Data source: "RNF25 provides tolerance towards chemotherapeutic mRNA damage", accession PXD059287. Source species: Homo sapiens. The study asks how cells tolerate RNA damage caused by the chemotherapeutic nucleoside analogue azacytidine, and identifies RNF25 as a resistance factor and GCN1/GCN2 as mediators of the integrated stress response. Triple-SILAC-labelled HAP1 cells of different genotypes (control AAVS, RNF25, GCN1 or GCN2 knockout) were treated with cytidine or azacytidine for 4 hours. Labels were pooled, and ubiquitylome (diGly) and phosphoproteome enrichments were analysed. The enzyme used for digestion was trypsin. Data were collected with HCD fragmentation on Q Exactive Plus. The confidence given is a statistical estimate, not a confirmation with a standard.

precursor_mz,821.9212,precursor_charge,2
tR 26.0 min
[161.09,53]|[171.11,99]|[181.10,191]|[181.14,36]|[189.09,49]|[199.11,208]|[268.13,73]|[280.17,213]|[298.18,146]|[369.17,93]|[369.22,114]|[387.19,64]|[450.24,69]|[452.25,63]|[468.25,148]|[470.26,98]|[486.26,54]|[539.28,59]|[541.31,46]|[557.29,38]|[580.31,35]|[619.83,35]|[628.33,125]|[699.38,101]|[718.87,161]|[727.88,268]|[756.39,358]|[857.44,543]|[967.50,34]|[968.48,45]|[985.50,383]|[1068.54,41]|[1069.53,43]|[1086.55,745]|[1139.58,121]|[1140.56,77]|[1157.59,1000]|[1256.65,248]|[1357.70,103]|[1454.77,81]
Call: TSPTVATQTGASATSTR[Label:13C(6)]
Confidence: almost certain, 99%
Other contenders: none found
Chemical formula: C59[13C]6H113N21O28; Calculated monoisotopic mass: 1641.8265 Da; Error: +0.8 ppm; Bond coverage: 14 of 16; From protein: Protein FAM117B (FAM117B, Q6P1L5)
Identified fragments: 1157.59 y12, 1086.55 y11, 857.44 y9, 985.50 y10, 756.39 y8, 727.88 y15(2+), 1256.65 y13, 280.17 int. PTV-18, 199.11 int. PT, 181.10 int. PT-18, 718.87 y15-18(2+), 468.25 b5-18, 298.18 int. PTV, 628.33 y6, 1139.58 y12-18, 369.22 y3, 1357.70 y14, 699.38 y7, 171.11 int. VA, 470.26 y4, 369.17 b4-18, 1454.77 y15, 1140.56 y12-17, 268.13 b3-18, 387.19 b4, 452.25 y4-18, 539.28 b6-18, 486.26 b5, 161.09 a2, 189.09 b2, 541.31 y5, 968.48 y10-17, 1069.53 y11-17, 1068.54 y11-18, 557.29 b6, 181.14 y1, 619.83 y13-18(2+), 967.50 y10-18